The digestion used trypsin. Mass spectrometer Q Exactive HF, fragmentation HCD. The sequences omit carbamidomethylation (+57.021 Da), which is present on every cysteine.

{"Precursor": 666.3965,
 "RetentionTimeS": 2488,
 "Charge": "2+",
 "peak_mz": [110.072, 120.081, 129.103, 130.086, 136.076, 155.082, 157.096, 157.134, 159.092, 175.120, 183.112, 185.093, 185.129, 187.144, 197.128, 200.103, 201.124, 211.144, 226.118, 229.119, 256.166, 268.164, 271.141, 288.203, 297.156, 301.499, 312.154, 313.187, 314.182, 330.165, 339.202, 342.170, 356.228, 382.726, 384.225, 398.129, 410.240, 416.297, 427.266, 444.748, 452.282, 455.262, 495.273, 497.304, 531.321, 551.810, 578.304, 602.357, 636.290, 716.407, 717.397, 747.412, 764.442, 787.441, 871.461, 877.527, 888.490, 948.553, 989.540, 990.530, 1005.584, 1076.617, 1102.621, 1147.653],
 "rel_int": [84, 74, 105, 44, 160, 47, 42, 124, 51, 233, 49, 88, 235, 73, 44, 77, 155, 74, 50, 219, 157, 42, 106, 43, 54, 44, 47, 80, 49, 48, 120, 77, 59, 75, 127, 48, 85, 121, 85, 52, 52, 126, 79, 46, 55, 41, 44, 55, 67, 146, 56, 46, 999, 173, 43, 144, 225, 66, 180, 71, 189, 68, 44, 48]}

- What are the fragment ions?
  155.082 -> int(PG), 157.134 -> a2, 175.120 -> y1, 185.129 -> b2, 200.103 -> int(AAG), 211.144 -> int(LP), 226.118 -> int(GPA), 256.166 -> b3, 268.164 -> int(LPG), 271.141 -> int(AAAG), 288.203 -> y2, 313.187 -> int(AGAL), 339.202 -> int(GALP), 356.228 -> a5, 382.726 -> y8++, 384.225 -> b5, 427.266 -> a6, 455.262 -> b6, 747.412 -> y8-NH3, 764.442 -> y8, 877.527 -> y9, 948.553 -> y10, 1005.584 -> y11, 1076.617 -> y12, 1147.653 -> y13

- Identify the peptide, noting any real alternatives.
  LAAAGALPGGPAPLR (secure, 99%)

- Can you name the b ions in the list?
  b2, b3, b5 and b6.

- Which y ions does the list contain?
  y1, y2, y8, y9, y10, y11, y12 and y13.

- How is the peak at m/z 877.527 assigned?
  The identity of the m/z 877.527 peak is y9: the last 9 residues (LPGGPAPLR), charge 1+.

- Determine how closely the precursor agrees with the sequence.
  Error in ppm: +4.7 (calculated m/z 666.3933).